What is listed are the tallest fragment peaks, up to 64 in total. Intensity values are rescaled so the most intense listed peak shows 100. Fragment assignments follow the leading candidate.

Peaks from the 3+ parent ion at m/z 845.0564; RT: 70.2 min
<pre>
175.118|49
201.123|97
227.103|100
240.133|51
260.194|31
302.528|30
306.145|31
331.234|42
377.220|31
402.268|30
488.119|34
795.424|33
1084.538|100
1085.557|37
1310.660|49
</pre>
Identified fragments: {"y(2)+": 260.194, "y(3)+": 331.234, "y(4)+": 402.268, "y(7)+": 795.424, "y(10)+": 1084.538, "y(12)+": 1310.660, "b(2)+": 201.123, "b(3)-H2O+": 240.133, "internal PE": 227.103, "internal TGF": 306.145}
Assignment: VTGFLEEEGM[+15.9949]NPESTTETYAAIK
Posterior probability: 0.90
PTMs: oxidation on M10
Calculated monoisotopic mass: 2532.1578 Da
Error: -4.1 ppm
Share of listed intensity explained: 76%
Backbone bonds with an ion: 7 of 22
Source protein: Glucose-6-phosphate dehydrogenase (zwf, A0ACD4BAP3)

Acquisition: Sample source (organism): Microbacterium sp. Conditions of this sample: strain: HG3. Digest: trypsin. Instrument of acquisition: Q Exactive HF.